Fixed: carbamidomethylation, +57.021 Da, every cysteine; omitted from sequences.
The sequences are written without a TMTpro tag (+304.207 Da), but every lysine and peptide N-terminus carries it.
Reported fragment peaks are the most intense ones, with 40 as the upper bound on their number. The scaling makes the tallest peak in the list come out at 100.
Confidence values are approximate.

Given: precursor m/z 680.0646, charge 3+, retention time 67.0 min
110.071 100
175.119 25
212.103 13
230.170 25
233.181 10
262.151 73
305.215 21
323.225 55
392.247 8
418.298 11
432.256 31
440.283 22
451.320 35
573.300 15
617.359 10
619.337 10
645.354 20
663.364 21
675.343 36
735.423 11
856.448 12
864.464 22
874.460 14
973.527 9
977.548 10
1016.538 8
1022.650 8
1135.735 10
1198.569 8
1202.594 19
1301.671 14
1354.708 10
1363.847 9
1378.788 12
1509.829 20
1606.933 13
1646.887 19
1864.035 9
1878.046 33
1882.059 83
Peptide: KVGELLDQDAVSR
Assignment confidence: confident, 99%
Alternatives: nothing close
Chemical formula: C76[13C]14H154N20[15N]4O28 | Calculated monoisotopic mass: 2037.1715 Da | Share of listed intensity explained: 32% | Bonds covered: 9 of 12 | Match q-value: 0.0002 | Protein: ADP-ribosylhydrolase ARH3 (Adprs, F7FP45) | Taxon: Rattus norvegicus | Stretches of unproven order: L6-D7, Q8-D9, A10-V11
Peaks accounted for:
110.071 100 ?
175.119 25 y1
212.103 13 ?
230.170 25 ?
233.181 10 ?
262.151 73 y2
305.215 21 intact tag
323.225 55 ?
392.247 8 ?
418.298 11 ?
432.256 31 y4
440.283 22 ?
451.320 35 ?
573.300 15 y10^2+
617.359 10 ?
619.337 10 ?
645.354 20 ?
663.364 21 ?
675.343 36 y6
735.423 11 ?
856.448 12 ?
864.464 22 ?
874.460 14 ?
973.527 9 ?
977.548 10 ?
1016.538 8 y9
1022.650 8 b4
1135.735 10 b5
1198.569 8 ?
1202.594 19 y11
1301.671 14 y12
1354.708 10 ?
1363.847 9 b7
1378.788 12 ?
1509.829 20 ?
1606.933 13 b9
1646.887 19 ?
1864.035 9 ?
1878.046 33 ?
1882.059 83 ?

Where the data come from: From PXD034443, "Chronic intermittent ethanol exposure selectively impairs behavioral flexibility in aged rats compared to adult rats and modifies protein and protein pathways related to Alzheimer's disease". The sample originates from Rattus norvegicus. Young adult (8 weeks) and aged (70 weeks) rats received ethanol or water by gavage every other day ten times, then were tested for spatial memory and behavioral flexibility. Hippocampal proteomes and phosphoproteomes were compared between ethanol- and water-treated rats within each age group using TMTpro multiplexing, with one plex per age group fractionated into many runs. Experimental condition: material: hippocampus; time: young adult (8 weeks old at start); tmt mix: ethanol gavage and water gavage rats; fraction: 3. The digesting enzyme was trypsin. Instrument = Q Exactive HF.